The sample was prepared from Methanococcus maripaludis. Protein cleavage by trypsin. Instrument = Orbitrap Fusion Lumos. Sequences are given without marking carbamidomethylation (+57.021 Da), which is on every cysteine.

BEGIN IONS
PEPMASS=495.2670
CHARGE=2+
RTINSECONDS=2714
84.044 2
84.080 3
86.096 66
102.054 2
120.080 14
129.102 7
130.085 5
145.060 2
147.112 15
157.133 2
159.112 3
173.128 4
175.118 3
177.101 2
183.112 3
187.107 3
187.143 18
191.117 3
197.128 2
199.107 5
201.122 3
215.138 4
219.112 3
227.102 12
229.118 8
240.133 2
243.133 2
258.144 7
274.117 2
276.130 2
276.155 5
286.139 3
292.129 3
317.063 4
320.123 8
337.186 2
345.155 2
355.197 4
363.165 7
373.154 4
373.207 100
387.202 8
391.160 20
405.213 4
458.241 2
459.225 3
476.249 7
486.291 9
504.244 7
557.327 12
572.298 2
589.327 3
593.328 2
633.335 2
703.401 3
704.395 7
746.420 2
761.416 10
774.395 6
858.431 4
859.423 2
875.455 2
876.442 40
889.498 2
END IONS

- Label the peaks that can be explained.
  147.112 -> y(1), 276.155 -> y(2), 373.207 -> y(3), 486.291 -> y(4), 557.327 -> y(5), 704.395 -> y(6), 761.416 -> y(7), 876.442 -> y(8), 229.118 -> b(2), 286.139 -> b(3), 504.244 -> b(5), 129.102 -> y(1)-H2O, 130.085 -> y(1)-NH3, 355.197 -> y(3)-H2O, 858.431 -> y(8)-H2O, 859.423 -> y(8)-NH3, 201.122 -> a(2), 258.144 -> a(3), 476.249 -> a(5), 191.117 -> internal FA-CO, 199.107 -> internal PE-CO, 219.112 -> internal FA, 227.102 -> internal PE, 320.123 -> internal N(+0.98)GF, 391.160 -> internal N(+0.98)GFA, 84.044 -> immonium E-H2O, 84.080 -> immonium K-NH3, 86.096 -> immonium L/I, 102.054 -> immonium E, 120.080 -> immonium F

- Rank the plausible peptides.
  LN(+0.98)GFAIPEK
ID confidence: very strong, 99%

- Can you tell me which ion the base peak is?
  m/z 373.207: y(3), the last 3 residues (PEK), charge 1+.